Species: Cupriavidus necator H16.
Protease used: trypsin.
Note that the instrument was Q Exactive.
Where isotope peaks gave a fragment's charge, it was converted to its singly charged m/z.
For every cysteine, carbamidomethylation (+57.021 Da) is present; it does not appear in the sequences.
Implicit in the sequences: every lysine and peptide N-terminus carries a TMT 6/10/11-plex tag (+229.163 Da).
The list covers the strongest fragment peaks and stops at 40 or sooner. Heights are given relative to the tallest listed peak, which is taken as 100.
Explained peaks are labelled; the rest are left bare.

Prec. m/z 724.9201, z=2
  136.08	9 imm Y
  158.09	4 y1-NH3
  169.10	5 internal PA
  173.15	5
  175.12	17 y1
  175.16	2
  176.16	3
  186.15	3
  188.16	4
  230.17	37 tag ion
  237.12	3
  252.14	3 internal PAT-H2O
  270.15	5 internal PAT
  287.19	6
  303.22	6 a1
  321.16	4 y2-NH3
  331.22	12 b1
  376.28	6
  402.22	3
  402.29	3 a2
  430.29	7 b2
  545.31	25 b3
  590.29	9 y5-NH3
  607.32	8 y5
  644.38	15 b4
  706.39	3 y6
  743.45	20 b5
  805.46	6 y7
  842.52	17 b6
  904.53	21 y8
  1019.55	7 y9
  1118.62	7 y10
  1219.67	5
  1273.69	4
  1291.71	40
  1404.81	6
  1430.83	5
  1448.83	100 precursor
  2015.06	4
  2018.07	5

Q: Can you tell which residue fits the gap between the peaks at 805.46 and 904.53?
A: The observed gap, 99.07, agrees with the residue mass of valine (V), 99.07.

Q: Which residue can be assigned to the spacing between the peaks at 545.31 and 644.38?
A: The step is 99.07; valine (V) has residue mass 99.07 and matches it.

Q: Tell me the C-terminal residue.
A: Arginine, symbol R.

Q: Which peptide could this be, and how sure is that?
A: TVDVVVPATYR
Confidence: near certain

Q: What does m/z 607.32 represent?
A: m/z 607.32 = y5; the last 5 residues (PATYR), charge 1+.

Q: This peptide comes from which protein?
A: Polyisoprenoid-binding protein (H16_A3122, Q0K724), residues 132 to 142.

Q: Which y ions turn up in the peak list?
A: y1, y5, y6, y7, y8, y9 and y10.